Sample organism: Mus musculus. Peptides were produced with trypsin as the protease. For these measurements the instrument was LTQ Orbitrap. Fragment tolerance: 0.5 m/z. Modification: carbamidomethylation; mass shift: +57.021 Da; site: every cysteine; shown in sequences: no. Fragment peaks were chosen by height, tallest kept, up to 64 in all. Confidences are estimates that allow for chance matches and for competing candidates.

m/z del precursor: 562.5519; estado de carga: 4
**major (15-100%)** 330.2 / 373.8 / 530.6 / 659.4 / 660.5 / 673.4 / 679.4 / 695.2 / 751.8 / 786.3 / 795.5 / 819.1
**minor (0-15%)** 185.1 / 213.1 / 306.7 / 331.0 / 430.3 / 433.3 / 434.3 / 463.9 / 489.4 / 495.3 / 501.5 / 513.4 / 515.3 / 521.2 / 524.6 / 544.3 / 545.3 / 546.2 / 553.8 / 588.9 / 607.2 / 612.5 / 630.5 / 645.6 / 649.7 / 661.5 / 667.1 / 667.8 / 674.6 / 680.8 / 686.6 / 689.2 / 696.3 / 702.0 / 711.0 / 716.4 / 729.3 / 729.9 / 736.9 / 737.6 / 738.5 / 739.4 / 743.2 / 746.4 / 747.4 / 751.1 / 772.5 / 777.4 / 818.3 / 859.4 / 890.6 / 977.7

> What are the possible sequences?
VIAQTVYGAKDIELSPEAQSK
Assignment confidence: secure, 99%
Competing matches: n/a

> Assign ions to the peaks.
b2 at 213.1; y6++ at 330.2; y7++ at 373.8; y4 at 433.3; y4 isotope at 434.3; b5 at 513.4; y5-H2O at 544.3; b6 at 612.5; b12++ at 630.5; y6 at 659.4; y6 isotope at 660.5; y19+++ at 679.4; b13++ at 695.2; y14++ at 736.9; y7 at 746.4; y7 isotope at 747.4; b14++ at 751.8; b15-H2O++ or b15-NH3++ at 786.3